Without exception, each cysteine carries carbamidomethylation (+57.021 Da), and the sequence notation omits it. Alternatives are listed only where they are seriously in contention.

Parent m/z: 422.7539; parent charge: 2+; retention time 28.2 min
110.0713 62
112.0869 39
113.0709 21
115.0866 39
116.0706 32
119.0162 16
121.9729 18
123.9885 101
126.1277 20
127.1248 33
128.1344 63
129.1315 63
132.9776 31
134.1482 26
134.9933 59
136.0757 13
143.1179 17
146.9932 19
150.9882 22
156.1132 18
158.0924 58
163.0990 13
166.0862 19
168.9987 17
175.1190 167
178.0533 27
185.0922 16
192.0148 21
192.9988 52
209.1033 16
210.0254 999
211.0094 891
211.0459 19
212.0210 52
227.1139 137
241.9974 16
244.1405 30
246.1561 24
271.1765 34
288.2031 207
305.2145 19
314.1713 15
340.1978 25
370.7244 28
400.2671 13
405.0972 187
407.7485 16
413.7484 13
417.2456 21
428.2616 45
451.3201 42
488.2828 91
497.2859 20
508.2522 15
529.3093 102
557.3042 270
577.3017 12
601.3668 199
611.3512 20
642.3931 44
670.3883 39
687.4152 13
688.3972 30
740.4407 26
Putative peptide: SRLAELR
Probability: 80%
Measured neutral mass: 843.493 Da
Peaks accounted for: 175.12: y1; 288.20: y2; 417.25: y3; 488.28: y4; 601.37: y5; 244.14: b2; 428.26: b4; 557.30: b5; 670.39: b6; 158.09: y1-NH3; 271.18: y2-NH3; 740.44: y6-NH3; 370.72: y6-NH3²⁺; 227.11: b2-NH3; 340.20: b3-NH3; 400.27: a4; 529.31: a5; 642.39: a6; 413.75: precursor-H2O²⁺; 314.17: int. LAE; 112.09: Imm-R-NH3

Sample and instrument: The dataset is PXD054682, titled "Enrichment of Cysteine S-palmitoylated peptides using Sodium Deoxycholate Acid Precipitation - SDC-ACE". The study covers Acyrthosiphon pisum and Mus musculus. Sample conditions: material: tissue membrane protein fraction (pooled TMT mix of six tissues); tmt channels: kidney, heart, brain, liver, brown adipose tissue, white adipose tissue (2 replicates each), tissue mixture; extract: SDC-ACE enriched de-palmitoylated peptides; method: TMTpro labelling, high pH RP fractionation, Orbitrap Exploris 480, HCD; fraction: high pH fraction 02. enzyme=trypsin. The fragmentation method was HCD.